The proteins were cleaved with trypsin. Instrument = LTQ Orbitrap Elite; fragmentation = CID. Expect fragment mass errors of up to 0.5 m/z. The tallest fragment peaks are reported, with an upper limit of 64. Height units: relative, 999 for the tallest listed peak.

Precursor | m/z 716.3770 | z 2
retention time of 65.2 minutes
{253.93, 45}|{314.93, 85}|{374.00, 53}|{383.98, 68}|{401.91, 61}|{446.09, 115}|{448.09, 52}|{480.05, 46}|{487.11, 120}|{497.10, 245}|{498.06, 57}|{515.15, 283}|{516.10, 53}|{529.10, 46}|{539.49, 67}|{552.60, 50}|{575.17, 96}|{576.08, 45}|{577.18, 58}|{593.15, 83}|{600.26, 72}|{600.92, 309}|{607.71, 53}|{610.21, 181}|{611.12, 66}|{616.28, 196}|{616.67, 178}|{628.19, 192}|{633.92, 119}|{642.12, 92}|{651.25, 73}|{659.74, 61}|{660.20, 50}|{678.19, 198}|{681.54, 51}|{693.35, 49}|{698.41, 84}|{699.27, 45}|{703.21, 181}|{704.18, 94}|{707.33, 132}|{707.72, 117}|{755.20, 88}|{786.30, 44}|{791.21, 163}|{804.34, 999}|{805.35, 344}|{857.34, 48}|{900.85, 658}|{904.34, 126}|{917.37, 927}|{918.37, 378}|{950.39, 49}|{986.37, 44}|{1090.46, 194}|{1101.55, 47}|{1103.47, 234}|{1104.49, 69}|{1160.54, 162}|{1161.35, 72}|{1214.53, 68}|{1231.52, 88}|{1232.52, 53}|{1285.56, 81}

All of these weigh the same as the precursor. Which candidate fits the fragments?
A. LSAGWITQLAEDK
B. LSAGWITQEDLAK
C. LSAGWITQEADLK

B, which is LSAGWITQEDLAK. The counts of b and y ions that match are 14 for A, 18 for B and 16 for C.

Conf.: almost certain
Fragment ions: y_4 at 446.09, y_5 at 575.17, y_6 at 703.21, y_7 at 804.34, y_8 at 917.37, y_9 at 1103.47, y_10 at 1160.54, y_11 at 1231.52, y_11^2 at 616.28, y_12^2 at 659.74, b_5 at 515.15, b_6 at 628.19, b_8 at 857.34, b_9 at 986.37, b_10 at 1101.55, b_12 at 1285.56, y_7-18 at 786.30, b_3-18 at 253.93, b_5-18 at 497.10, b_6-18 at 610.21, a_5 at 487.11, a_6 at 600.26, precursor-18^2 at 707.33, b_5-18 isotope at 498.06, b_5 isotope at 516.10, y_5 isotope at 576.08, b_6-18 isotope at 611.12, y_6 isotope at 704.18, y_7 isotope at 805.35, y_8 isotope at 918.37, y_9 isotope at 1104.49, y_10 isotope at 1161.35, y_11 isotope at 1232.52